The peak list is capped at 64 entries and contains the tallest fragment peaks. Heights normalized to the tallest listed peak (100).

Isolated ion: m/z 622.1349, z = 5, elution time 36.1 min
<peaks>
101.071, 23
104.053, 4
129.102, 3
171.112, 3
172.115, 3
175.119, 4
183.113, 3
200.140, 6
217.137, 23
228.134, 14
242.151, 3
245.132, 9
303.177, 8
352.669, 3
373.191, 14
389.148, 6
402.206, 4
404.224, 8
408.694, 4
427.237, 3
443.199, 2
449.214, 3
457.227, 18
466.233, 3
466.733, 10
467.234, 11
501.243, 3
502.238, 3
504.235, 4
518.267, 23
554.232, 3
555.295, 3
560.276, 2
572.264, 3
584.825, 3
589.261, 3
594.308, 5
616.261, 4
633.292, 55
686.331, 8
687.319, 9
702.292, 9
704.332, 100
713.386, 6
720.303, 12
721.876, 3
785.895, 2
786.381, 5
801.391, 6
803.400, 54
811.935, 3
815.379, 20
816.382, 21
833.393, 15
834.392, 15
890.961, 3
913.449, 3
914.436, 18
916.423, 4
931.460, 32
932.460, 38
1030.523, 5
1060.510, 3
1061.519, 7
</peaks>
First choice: KLDAGDIIAQISTPLEGSETGGTLHDKLAR (55%)
Neutral mass: 3105.638 Da
Fragment annotation: y1+ (175.119) | y11++ (584.825) | y15++ (785.895) | y17++ (890.961) | y17+++ (594.308) | b7+ (713.386) | imm. Q (101.071)
Likely co-fragmented peptide: MIQMESLVQVADNTGAR, charge 3, m/z 621.64; its peaks: b2+ (245.132) | y3+ (303.177) | b3+ (373.191) | y4+ (404.224) | b4+ (504.235) | y5+ (518.267) | y6+ (633.292) | y7+ (704.332) | b6+ (720.303) | y8+ (803.400) | b7+ (833.393) | y9+ (931.460) | b8+ (932.460) | y10+ (1030.523) | b9+ (1060.510)

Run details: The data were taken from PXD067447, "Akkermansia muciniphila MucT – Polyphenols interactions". The material is from Akkermansia muciniphila ATCC BAA-835. Sample details: strain: MucT (ATCC BAA-835); material: cells; medium: basal medium; treatment: vehicle control; time: 12 h. Proteolysis was carried out with trypsin. How were the spectra acquired? On Orbitrap Exploris 480, using HCD.